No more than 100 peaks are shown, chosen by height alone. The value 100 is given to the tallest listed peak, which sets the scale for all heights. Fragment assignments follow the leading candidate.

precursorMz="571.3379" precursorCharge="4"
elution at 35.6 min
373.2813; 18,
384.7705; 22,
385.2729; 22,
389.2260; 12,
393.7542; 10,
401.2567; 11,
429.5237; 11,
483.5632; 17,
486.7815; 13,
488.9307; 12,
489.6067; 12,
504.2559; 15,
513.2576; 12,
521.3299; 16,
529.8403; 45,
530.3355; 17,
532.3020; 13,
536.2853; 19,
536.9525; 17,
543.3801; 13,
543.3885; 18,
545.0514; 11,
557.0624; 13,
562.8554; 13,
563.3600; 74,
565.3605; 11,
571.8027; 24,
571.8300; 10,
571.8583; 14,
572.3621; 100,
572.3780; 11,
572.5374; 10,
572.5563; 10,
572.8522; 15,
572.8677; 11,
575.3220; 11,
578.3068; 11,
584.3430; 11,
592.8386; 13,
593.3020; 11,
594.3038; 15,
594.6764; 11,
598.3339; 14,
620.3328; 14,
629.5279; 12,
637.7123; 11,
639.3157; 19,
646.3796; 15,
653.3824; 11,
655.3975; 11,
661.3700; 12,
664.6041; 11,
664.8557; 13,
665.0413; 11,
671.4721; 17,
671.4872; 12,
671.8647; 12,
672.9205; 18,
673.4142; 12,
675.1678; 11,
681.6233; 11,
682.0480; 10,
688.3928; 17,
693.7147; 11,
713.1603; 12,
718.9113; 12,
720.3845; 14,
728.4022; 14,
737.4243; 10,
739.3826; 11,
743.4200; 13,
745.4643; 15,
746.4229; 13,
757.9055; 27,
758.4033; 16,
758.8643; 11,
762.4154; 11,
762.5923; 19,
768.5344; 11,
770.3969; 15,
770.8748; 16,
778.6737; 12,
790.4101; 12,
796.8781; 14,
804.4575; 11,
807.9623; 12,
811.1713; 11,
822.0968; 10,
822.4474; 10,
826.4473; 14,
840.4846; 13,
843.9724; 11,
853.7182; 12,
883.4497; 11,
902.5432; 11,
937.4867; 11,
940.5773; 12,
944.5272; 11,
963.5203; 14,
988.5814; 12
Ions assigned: 373.2813: y3 +LLK | 543.3885: y5 +AV | 671.4872: y6 +K | 768.5344: y7 +P | 384.7705: y7^2 | 940.5773: y9 +GD | 672.9205: y12^2 +LYK | 389.2260: b3 +M[Oxidation]KL | 639.3157: b5 +YS | 671.8647: b11^2 | 757.9055: b13^2 +GD | 575.3220: b5-64 | 758.4033: b13^2 iso1
Rank 1: M[Oxidation]KLYSLSVLYKGDPKAVLLK
How sure: 90%
Alternative assignments: none found
Mods: oxidation on M1
Explained intensity: 14%
Cleavages seen: 8 of 19
Protein: Synaptobrevin homolog YKT6 (Ykt6, Q9CQW1)
Protein positions: 1-20
Organism: Mus musculus
Neutral mass: 2281.322 Da

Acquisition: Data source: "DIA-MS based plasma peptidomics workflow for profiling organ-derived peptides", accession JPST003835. Sample organism: Mus musculus. These peptides were analyzed without prior protease digestion. Acquisition was done on timsTOF HT.